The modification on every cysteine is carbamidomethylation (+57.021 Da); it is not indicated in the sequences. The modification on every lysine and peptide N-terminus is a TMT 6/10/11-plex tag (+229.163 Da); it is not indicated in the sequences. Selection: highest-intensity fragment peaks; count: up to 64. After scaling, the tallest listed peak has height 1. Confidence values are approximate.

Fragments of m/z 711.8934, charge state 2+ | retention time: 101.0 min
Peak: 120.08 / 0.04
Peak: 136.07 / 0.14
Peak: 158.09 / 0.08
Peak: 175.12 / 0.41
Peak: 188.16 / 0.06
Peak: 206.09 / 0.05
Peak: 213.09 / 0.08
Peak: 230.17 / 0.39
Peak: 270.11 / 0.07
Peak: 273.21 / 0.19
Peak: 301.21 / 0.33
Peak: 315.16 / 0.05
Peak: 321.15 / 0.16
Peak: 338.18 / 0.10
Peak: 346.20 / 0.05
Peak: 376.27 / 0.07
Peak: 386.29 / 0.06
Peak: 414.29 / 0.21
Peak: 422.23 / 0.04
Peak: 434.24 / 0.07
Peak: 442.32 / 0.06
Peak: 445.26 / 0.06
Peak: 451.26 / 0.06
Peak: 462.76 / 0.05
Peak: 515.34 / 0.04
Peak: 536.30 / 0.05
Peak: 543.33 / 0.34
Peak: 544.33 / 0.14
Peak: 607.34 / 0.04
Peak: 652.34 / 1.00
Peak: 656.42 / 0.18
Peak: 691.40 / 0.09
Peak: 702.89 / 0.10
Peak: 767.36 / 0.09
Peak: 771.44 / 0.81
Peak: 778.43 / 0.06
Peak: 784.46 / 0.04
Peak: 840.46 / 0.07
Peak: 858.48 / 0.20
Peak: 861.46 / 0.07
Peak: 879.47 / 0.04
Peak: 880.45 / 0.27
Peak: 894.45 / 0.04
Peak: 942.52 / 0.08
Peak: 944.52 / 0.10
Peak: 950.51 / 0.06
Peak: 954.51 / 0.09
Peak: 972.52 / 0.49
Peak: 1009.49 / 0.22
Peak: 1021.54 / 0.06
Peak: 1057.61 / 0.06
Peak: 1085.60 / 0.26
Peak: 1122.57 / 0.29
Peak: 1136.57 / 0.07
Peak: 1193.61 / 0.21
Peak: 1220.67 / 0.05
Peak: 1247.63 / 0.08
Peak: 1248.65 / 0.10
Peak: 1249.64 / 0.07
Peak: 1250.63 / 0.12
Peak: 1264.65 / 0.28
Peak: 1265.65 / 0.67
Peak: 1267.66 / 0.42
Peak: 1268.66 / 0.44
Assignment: ALELDSNLYR 0.99
PTMs: only the fixed ones | Molecular formula: C60[13C]4H104N15[15N]O20 | Precursor error: +0.4 ppm | Matched intensity: 64% | Taxon: Felis catus | Precursor neutral mass: 1421.772 Da | Order not shown by the fragments: none
Ion assignments: 175.12 [y1 +R]; 338.18 [y2 +Y]; 451.26 [y3 +L]; 652.34 [y5 +SN]; 767.36 [y6 +D]; 880.45 [y7 +L]; 1009.49 [y8 +E]; 1122.57 [y9 +L]; 301.21 [b1 +A]; 414.29 [b2 +L]; 543.33 [b3 +E]; 656.42 [b4 +L]; 771.44 [b5 +D]; 858.48 [b6 +S]; 972.52 [b7 +N]; 1085.60 [b8 +L]; 1248.65 [b9 +Y]; 158.09 [y1-17]; 321.15 [y2-17]; 840.46 [b6-18]; 954.51 [b7-18]; 273.21 [a1]; 386.29 [a2]; 515.34 [a3]; 944.52 [a7]; 1057.61 [a8]; 1220.67 [a9]; 702.89 [prec-18(2+)]; 315.16 [SNL internal]; 136.07 [Imm-Y]; 230.17 [intact tag]

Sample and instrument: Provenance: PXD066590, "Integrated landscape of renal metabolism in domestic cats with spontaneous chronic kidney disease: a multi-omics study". The sample is from Felis catus. The proteins underwent trypsin digestion. Spectra from Orbitrap Fusion Lumos.